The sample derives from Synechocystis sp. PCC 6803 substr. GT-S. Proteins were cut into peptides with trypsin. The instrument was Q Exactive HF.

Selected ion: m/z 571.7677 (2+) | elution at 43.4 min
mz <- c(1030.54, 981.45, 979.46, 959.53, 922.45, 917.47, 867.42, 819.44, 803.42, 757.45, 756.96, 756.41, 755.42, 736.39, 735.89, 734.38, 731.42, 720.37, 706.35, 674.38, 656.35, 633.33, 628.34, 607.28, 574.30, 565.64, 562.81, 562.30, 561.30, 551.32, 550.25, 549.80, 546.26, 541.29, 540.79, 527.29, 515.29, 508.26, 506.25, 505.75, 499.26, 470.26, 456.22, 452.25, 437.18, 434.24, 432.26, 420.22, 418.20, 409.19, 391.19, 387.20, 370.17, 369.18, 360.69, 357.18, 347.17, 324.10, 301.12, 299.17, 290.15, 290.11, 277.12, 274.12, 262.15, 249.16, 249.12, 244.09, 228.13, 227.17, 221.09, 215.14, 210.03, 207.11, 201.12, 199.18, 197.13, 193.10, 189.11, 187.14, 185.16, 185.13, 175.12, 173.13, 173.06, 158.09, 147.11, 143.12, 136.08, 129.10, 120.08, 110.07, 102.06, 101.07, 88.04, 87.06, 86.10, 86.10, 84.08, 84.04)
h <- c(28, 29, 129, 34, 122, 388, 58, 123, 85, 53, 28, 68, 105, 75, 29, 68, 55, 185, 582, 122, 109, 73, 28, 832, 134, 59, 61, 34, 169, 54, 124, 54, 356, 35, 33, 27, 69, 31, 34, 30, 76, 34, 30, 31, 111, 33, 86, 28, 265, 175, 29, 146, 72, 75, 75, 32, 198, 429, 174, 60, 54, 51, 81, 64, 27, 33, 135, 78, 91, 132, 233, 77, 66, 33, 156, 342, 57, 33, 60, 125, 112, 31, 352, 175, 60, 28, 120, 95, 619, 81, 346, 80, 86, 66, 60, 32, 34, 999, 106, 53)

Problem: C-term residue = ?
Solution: R, that is, arginine.

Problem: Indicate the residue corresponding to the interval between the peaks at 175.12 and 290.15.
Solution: The separation is 115.03, consistent with aspartate (D) at residue mass 115.03.

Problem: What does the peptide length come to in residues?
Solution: The peptide has 10 residues.

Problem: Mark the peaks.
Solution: y1 175.12, y2 290.15, y3 387.20, y4 550.25, y5 607.28, y6 706.35, y7 819.44, y8 922.45, y9 979.46, b2 221.09, b3 324.10, b4 437.18, y1-NH3 158.09, y3-NH3 370.17, a2 193.10, a4 409.19, internal-GCI 274.12, Imm-L/I 86.10, Imm-D 88.04, Imm-Y 136.08

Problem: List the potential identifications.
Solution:
1. YGCIVGYPDR, confident

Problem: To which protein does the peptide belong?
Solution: Slr1841 protein (slr1841, P73409), residues 82 to 91; the same sequence is also encoded elsewhere (other genes: 6).